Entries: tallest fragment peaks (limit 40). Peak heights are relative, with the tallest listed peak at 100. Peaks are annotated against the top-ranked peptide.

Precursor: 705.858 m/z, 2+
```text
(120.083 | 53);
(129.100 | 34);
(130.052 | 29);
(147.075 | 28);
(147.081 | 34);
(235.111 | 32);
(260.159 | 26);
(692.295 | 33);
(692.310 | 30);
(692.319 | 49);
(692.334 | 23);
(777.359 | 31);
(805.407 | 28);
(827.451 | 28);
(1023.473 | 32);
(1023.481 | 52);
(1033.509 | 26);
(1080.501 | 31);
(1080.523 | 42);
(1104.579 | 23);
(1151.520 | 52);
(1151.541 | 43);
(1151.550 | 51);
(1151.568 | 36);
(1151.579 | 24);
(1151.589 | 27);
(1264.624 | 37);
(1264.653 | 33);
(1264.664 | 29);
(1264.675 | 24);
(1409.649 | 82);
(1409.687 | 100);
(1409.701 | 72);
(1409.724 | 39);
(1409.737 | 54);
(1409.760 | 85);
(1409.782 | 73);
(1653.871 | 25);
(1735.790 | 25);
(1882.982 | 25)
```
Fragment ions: 147.075 y1+ +Q, 260.159 y2+ +L, 692.295 b6+, 1023.481 b9+ +IAF, 1080.501 b10+ +G, 1151.550 b11+ +A, 1264.624 b12+ +L, 130.052 y1-NH3+
Candidate: VPDHQDIAFGALQ
Estimated confidence: 0.99
Lower-ranked matches: none found
Calculated mass: 1409.6939 Da | Bond coverage: 5 of 12 | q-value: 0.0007 | Species: Homo sapiens | Observed mass: 1409.701 Da | Order taken from the database: V1-D6, I7-F9

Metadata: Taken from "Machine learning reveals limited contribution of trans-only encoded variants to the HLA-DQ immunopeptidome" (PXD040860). Sample: Homo sapiens. Conditions of this sample: run type: fraction series; strain: IHW09075; material: HLA-homozygous B lymphoblastoid cells; medium: RPMI with 15% fetal bovine serum and sodium pyruvate; extract: HLA-DQ-bound peptides (SPVL3 antibody affinity eluate); fraction: RP-HPLC fraction 21. There was no protease digestion in this experiment. Acquisition was done on TripleTOF 5600.